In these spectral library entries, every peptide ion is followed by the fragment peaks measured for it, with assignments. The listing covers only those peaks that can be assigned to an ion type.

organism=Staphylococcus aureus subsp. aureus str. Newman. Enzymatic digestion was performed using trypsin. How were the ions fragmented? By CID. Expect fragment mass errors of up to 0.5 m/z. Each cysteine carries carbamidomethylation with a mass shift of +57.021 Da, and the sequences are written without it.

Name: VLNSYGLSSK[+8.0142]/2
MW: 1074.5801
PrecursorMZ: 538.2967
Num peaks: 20
185.1 126 a2+
213.1 136 b2+
327.3 42 b3+
329.2 61 y3+
414.3 47 b4+
442.4 32 y4+
488.9 60 y9++
499.3 182 y5+
529.2 516 parent-H2O++
559.3 29 b5-H2O+
577.4 39 b5+
662.4 129 y6+
663.4 22 y6+ isotope
729.6 21 b7-H2O+
730.5 41 b7-NH3+
747.5 29 b7+
749.5 197 y7+
845.5 85 y8-H2O+
863.5 999 y8+
976.7 59 y9+
Confidence: confident, 99%

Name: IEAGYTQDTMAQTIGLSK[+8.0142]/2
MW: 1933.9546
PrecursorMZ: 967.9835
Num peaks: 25
412.3 485 y4+
525.5 236 y5+
626.5 502 y6+
737.5 174 y7-NH3+
754.6 401 y7+
807.7 261 y8-H2O+
825.6 445 y8+
846.9 498 y16++
878.5 288 b8+
911.7 284 y17++
951.6 219 a9+
956.7 511 y9+
1057.8 704 y10+
1110.7 151 b10+
1172.8 503 y11+
1181.7 173 b11+
1300.9 659 y12+
1309.7 253 b12+
1401.9 999 y13+
1505.8 276 b14-H2O+
1523.8 290 b14+
1565.0 164 y14+
1621.9 176 y15+
1676.0 178 b16-H2O+ or y16-NH3+
1694.0 199 b16+
Confidence: confident, 99%